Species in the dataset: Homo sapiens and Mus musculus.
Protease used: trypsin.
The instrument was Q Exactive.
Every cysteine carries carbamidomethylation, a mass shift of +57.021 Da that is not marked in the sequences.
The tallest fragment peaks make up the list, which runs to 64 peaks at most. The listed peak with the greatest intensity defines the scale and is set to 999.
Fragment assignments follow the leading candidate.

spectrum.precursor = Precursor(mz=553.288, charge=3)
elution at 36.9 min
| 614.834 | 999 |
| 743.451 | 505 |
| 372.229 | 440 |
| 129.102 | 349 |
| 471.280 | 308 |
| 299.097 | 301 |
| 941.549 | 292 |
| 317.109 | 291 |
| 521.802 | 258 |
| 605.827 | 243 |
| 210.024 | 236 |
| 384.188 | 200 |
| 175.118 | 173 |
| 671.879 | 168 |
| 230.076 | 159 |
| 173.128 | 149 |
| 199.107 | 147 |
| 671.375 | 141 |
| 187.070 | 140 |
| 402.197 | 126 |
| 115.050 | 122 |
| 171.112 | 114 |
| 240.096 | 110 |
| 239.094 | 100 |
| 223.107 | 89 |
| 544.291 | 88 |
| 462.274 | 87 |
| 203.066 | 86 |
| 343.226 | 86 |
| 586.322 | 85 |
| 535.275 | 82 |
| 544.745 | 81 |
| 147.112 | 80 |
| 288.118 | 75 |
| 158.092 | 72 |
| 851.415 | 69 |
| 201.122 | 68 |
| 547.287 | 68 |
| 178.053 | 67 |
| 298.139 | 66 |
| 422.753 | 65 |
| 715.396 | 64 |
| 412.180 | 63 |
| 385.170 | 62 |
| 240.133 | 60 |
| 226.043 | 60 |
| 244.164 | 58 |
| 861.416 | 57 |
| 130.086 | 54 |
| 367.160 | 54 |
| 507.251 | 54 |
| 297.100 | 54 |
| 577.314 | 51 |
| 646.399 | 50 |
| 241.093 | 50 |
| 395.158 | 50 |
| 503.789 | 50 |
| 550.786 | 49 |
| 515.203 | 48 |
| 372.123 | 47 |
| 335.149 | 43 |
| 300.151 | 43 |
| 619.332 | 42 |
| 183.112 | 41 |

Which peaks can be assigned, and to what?
y12++ = 614.834, y7+ = 743.451, y7++ = 372.229, y1-H2O+ = 129.102, y9++ = 471.280, b4-H2O+ = 299.097, y9+ = 941.549, b4+ = 317.109, y10++ = 521.802, y12-H2O++ = 605.827, y13++ isotope = 671.879, b3+ = 230.076, int(SI-CO) = 173.128, int(TP) = 199.107, y13++ = 671.375, int(GE) = 187.070, b2+ = 115.050, int(IG) = 171.112, y9-H2O++ = 462.274, int(DS) = 203.066, y11++ = 586.322, y1+ = 147.112, int(GET) = 288.118, int(SI) = 201.122, prec-H2O+++ = 547.287, y8++ = 422.753, b5-H2O+ = 412.180, int(GETP) = 385.170, y1-NH3+ = 130.086, y11-H2O++ = 577.314, y6+ = 646.399, int(SI-H2O) = 183.112

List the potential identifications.
GGDSIGETPTPGASKRK
Confidence in the match: high, 99%